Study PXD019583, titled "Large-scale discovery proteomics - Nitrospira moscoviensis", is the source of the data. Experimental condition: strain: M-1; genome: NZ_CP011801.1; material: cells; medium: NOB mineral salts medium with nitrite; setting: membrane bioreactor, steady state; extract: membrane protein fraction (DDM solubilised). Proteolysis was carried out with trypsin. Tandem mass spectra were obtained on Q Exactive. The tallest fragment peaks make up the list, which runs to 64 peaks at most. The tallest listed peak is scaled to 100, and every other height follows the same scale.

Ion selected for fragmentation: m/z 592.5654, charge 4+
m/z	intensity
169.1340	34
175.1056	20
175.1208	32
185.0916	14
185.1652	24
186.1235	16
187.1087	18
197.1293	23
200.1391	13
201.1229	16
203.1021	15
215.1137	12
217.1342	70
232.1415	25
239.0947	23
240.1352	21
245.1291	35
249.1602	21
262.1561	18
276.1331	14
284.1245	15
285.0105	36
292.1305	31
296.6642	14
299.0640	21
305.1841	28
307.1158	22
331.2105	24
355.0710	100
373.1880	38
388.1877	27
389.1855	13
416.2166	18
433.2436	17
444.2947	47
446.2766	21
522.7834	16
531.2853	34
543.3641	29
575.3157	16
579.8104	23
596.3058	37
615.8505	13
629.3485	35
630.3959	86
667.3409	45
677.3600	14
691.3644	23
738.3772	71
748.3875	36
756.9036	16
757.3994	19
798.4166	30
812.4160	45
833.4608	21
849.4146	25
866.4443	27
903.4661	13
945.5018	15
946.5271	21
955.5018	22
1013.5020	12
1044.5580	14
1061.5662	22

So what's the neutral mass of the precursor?
Applying (m/z − 1.00728) × 4 yields 2366.232 Da.

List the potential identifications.
- KGDKLYQIDPVPFQAAYQSAK | 0.99

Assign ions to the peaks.
186.1235: b2; 200.1391: y2-H2O; 201.1229: y2-NH3; 284.1245: b3-NH3; 305.1841: y3; 373.1880: int PFQ; 416.2166: y4-NH3; 433.2436: y4; 531.2853: b9(2+); 579.8104: b10(2+); 596.3058: y5; 629.3485: b11(2+); 667.3409: y6; 738.3772: y7; 833.4608: b7; 849.4146: y8-NH3; 866.4443: y8; 946.5271: b8; 1013.5020: y9; 1061.5662: b9

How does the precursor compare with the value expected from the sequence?
Theoretical m/z = 592.5640, thus error = +2.3 ppm.